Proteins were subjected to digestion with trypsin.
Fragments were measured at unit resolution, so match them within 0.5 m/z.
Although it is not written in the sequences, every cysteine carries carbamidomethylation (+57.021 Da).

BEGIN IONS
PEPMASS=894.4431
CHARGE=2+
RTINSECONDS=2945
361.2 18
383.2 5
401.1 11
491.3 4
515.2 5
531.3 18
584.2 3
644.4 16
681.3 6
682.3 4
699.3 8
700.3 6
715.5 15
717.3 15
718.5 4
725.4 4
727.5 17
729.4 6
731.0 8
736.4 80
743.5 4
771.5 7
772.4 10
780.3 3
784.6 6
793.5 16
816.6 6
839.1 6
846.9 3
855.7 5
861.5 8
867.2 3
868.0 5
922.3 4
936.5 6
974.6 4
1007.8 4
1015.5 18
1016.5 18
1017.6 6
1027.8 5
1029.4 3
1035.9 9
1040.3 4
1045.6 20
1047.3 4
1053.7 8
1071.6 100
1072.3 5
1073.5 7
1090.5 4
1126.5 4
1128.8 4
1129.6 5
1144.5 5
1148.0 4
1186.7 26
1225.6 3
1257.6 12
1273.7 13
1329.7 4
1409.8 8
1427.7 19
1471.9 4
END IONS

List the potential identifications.
- DSNPTSDPTGTALGISVR	0.99

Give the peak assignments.
- 361.2: y3
- 515.2: b5
- 531.3: y5
- 584.2: b6-H2O
- 644.4: y6
- 699.3: b7-H2O
- 715.5: y7
- 717.3: b7
- 727.5: y15-H2O 2+
- 736.4: y15 2+
- 793.5: y16 2+
- 816.6: y8
- 974.6: y10
- 1053.7: y11-H2O
- 1071.6: y11
- 1073.5: b11
- 1126.5: b12-H2O
- 1144.5: b12
- 1186.7: y12
- 1257.6: b13
- 1273.7: y13
- 1409.8: b15-H2O
- 1427.7: b15
- 1471.9: y15

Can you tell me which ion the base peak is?
m/z 1071.6 is labelled y11, which refers to the last 11 residues (PTGTALGISVR), charge 1+.

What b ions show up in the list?
b5, b7, b11, b12, b13 and b15.